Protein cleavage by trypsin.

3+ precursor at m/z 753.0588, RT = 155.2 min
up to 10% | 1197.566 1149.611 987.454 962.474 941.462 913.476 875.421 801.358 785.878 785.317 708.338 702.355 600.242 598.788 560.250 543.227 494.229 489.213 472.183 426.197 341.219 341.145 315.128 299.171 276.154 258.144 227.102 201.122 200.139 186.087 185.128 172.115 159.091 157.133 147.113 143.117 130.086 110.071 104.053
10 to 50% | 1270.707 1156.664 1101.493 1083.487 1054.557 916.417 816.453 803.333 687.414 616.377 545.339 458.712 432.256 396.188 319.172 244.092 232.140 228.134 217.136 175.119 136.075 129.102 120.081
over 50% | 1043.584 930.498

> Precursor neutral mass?
Subtract 1.00728 from the m/z and multiply the result by 3: 2256.155 Da.

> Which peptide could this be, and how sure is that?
{"QTAGMAGADLANIINEAALLSGR": "99%"}

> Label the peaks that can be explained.
104.053 = imm(M) | 157.133 = internal LA-CO | 175.119 = y1 | 185.128 = internal LA | 186.087 = internal AN | 200.139 = internal NI-CO | 201.122 = internal LS | 228.134 = internal NI | 232.140 = y2 | 244.092 = internal NE | 258.144 = internal LSG | 299.171 = internal LAN | 315.128 = internal NEA | 319.172 = y3 | 341.145 = b4-NH3 | 341.219 = internal NII | 432.256 = y4 | 472.183 = b5-NH3 | 489.213 = b5 | 543.227 = b6-NH3 | 545.339 = y5 | 560.250 = b6 | 600.242 = b7-NH3 | 616.377 = y6 | 687.414 = y7 | 785.317 = b9-H2O | 803.333 = b9 | 816.453 = y8 | 913.476 = y9-NH3 | 916.417 = b10 | 930.498 = y9 | 987.454 = b11 | 1043.584 = y10 | 1083.487 = b12-H2O | 1101.493 = b12 | 1156.664 = y11 | 1270.707 = y12

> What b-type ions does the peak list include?
b5, b6, b9, b10, b11 and b12.